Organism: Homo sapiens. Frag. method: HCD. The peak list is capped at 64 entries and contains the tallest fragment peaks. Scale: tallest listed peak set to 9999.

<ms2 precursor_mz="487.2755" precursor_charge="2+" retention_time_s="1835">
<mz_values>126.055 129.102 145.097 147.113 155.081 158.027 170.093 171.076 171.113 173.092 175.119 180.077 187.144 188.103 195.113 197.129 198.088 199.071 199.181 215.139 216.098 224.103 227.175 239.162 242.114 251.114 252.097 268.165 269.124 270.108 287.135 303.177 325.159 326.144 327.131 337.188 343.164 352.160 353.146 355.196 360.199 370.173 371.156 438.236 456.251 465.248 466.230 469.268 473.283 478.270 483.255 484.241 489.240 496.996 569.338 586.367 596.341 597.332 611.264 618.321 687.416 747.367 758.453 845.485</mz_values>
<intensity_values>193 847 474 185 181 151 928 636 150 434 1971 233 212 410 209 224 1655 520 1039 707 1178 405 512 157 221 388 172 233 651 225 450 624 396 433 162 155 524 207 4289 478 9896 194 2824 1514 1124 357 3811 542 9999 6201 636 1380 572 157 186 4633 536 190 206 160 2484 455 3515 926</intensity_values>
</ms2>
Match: QSATLLGQR
Confidence: 99%
Elemental formula: C40H72N14O14; Calculated mass: 972.5352 Da; Precursor error: +1.2 ppm; Bond coverage: 8 of 8; Protein match: T-complex protein 10A homolog 1 (TCP10L, Q8TDR4); Position in protein: 148-156; Taxon: Homo sapiens
What each peak is: 145.097 (int AT-CO) | 155.081 (int AT-H2O) | 171.113 (int LG) | 173.092 (int AT) | 175.119 (y1) | 187.144 (int TL-CO) | 188.103 (a2) | 197.129 (int TL-H2O) | 198.088 (b2-H2O) | 199.071 (b2-NH3) | 199.181 (int LL-CO) | 215.139 (int TL) | 216.098 (b2) | 227.175 (int LL) | 269.124 (b3-H2O) | 270.108 (b3-NH3) | 287.135 (b3) | 303.177 (y2) | 360.199 (y3) | 370.173 (b4-H2O) | 371.156 (b4-NH3) | 473.283 (y4) | 478.270 (precursor-H2O^2) | 483.255 (b5-H2O) | 484.241 (b5-NH3) | 569.338 (y5-NH3) | 586.367 (y5) | 596.341 (b6-H2O) | 687.416 (y6) | 758.453 (y7) | 845.485 (y8)